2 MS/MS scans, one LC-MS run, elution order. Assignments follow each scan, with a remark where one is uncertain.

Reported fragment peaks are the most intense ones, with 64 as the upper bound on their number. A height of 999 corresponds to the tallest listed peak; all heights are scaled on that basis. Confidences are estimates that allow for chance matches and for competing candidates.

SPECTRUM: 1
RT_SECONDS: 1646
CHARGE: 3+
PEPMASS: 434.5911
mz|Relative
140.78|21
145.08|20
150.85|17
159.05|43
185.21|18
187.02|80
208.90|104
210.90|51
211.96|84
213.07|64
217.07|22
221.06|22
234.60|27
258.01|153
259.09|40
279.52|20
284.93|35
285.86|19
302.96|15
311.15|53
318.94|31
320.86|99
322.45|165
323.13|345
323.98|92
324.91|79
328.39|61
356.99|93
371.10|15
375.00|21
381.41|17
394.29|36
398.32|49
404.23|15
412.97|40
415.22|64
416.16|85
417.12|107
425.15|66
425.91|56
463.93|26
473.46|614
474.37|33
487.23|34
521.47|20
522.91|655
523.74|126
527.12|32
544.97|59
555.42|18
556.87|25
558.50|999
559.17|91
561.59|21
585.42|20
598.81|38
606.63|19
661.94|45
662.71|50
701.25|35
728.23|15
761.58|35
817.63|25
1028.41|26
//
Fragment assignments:
a2: 159.05
b2: 187.02
b3: 258.01
b7^2: 320.86
b4: 356.99
y8^2: 473.46
y9^2: 522.91
y10^2: 558.50
y6: 761.58
Candidate peptides: {"DAAVAIVPVYRK": 0.80}

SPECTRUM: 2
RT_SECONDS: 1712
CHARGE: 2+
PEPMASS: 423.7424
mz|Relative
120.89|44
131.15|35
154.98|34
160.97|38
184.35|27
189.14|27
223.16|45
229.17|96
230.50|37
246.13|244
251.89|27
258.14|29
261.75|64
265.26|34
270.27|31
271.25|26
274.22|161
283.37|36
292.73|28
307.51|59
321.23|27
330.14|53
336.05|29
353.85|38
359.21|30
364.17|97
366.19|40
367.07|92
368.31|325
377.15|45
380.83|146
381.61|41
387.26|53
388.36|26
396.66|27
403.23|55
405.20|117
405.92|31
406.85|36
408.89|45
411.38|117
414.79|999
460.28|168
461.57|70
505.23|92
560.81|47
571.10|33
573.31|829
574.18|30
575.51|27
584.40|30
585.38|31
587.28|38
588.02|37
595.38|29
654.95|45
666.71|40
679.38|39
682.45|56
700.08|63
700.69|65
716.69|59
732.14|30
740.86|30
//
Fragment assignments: no ion series assigned
Candidate peptides: no peptide assigned

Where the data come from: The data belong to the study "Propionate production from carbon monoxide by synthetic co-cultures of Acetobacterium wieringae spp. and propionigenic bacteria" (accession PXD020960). The study's record names Acetobacterium wieringae and Anaerotignum neopropionicum DSM 3847. The sample: strain: Acetobacterium wieringae strain JM + Anaerotignum neopropionicum DSM 3847; material: cell pellet; treatment: carbon monoxide with 20 mM acetate; medium: basal medium with 1 mM formate, 0.1 g/L yeast extract, 20 mM acetate, CO/N2/CO2 (50:30:20) headspace; time: day 15; extract: SDS lysate, in-gel trypsin digest; fraction: gel slice 4. Digestion: trypsin. Setup: LTQ Orbitrap, CID. Fragment masses are of low resolution, good to about 0.5 m/z.